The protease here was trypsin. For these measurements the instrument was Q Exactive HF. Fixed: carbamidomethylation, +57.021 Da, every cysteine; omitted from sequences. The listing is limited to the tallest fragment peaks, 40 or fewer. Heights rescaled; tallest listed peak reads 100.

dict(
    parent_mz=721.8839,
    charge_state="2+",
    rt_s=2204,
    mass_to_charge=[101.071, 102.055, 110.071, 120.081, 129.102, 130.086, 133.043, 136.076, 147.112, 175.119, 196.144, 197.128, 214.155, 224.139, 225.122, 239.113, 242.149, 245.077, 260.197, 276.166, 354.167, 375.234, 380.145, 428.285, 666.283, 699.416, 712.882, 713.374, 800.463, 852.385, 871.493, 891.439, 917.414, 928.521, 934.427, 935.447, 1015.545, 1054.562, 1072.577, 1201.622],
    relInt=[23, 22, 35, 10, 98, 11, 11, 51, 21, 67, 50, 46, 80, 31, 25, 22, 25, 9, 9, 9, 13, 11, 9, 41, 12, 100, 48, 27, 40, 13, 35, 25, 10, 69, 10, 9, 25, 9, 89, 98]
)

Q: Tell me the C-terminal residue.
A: R, arginine.

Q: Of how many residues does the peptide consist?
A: Number of residues: 14.

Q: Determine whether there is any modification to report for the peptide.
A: No, nothing to report.

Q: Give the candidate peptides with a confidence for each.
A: {"QLEGSGATPVQVTR": "99%"}

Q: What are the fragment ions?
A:
| m/z | ion |
|---|---|
| 699.416 | y_6 |
| 1201.622 | y_12 |
| 1072.577 | y_11 |
| 214.155 | a_2 |
| 928.521 | y_9 |
| 175.119 | y_1 |
| 712.882 | precursor-H2O++ |
| 197.128 | int(PV) |
| 800.463 | y_7 |
| 871.493 | y_8 |
| 224.139 | b_2-H2O |
| 713.374 | precursor-NH3++ |
| 225.122 | b_2-NH3 |
| 242.149 | b_2 |
| 1015.545 | y_10 |
| 101.071 | a_1 |
| 102.055 | E immonium |
| 354.167 | b_3-NH3 |
| 375.234 | y_3 |
| 1054.562 | y_11-H2O |
| 276.166 | y_2 |

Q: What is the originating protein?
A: Nucleoprotein TPR/MLP1-2 domain-containing protein (DPMN_082895, A0A9D4BAK3), residues 1096 to 1109.

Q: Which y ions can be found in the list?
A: y1, y2, y3, y6, y7, y8, y9, y10, y11 and y12.

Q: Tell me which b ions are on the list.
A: b2.